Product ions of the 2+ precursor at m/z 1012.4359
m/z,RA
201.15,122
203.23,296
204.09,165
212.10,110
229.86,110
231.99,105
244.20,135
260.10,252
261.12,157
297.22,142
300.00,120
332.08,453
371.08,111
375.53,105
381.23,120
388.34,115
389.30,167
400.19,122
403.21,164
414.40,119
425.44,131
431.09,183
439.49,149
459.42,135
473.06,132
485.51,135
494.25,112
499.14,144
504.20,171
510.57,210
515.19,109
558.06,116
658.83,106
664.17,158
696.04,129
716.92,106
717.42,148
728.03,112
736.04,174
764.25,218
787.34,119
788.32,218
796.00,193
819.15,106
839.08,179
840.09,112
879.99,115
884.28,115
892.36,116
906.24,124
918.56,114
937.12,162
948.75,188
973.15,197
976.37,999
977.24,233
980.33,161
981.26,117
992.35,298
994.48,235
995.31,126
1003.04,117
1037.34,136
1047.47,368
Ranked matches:
1. AMEVC[Carbamidomethyl]VTDAAPDMEEDLK - 0.99
Molecular formula: C82H134N20O33S3
Theoretical neutral mass: 2022.8584 Da
Error: -0.6 ppm
Explained intensity: 28%
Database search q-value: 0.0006
From protein: Pre-rRNA-processing protein TSR1 homolog (Tsr1, Q5SWD9)
Protein positions: 325-342
Specificity: one end was not made by the enzyme
Order not fixed by the main ion series: A1-E3, V6-D8, P11-D12, M13-E14, E15-D16, L17-K18
Fragment ions: 260.10 y2 | 332.08 b3 | 403.21 a4 | 431.09 b4 | 504.20 y4 | 717.42 y13++ | 764.25 y6 | 906.24 b8 | 976.37 y8 | 1047.47 y9

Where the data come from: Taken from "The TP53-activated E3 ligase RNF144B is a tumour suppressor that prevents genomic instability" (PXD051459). organism=Mus musculus. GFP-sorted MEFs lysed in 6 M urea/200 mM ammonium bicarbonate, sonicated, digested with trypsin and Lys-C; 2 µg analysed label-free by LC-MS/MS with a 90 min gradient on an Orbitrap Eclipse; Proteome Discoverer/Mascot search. Recorded for this sample: material: oncogene-expressing (E1A, HRas G12V) mouse embryonic fibroblasts; genotype: control shRNA (Renilla); medium: DMEM with 10% FBS. The protein sample was treated with trypsin for digestion. Mass spectrometer Orbitrap Eclipse, fragmentation HCD. Fragment m/z values are accurate only to about 0.5.